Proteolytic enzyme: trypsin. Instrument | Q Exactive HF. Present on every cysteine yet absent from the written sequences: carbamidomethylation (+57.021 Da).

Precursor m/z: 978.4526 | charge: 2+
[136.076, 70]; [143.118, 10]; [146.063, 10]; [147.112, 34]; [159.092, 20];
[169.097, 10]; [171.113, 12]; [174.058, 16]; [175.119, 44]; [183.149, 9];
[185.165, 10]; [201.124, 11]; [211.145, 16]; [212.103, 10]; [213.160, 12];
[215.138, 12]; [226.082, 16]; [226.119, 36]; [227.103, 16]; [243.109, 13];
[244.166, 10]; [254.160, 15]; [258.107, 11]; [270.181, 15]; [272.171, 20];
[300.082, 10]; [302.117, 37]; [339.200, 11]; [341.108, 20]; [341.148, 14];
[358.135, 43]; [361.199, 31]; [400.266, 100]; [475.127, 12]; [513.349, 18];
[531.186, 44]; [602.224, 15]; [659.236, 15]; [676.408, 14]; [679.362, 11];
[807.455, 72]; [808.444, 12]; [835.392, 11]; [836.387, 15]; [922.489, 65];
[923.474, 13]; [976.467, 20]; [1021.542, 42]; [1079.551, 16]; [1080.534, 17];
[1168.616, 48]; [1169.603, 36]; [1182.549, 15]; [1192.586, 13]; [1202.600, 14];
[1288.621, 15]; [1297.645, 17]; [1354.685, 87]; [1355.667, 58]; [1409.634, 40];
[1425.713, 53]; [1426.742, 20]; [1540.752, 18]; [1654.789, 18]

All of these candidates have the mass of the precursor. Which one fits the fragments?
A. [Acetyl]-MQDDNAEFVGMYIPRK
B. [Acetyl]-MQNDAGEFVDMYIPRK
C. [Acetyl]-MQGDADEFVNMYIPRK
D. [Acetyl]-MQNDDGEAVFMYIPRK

B.

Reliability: 99%
Annotated peaks:
* 400.266 = y3
* 1354.685 = y11
* 807.455 = y6
* 136.076 = imm(Y)
* 922.489 = y7
* 1425.713 = y12
* 1168.616 = y9
* 531.186 = b4
* 358.135 = int. QND
* 1021.542 = y8
* 302.117 = b2
* 147.112 = y1
* 1654.789 = y14
* 513.349 = y4
* 1540.752 = y13
* 1297.645 = y10
* 174.058 = b1
* 211.145 = int. IP
* 254.160 = int. PR
* 602.224 = b5
* 659.236 = b6
* 676.408 = y5
* 243.109 = int. QN
* 258.107 = int. AGE
* 146.063 = a1
* 183.149 = int. IP-CO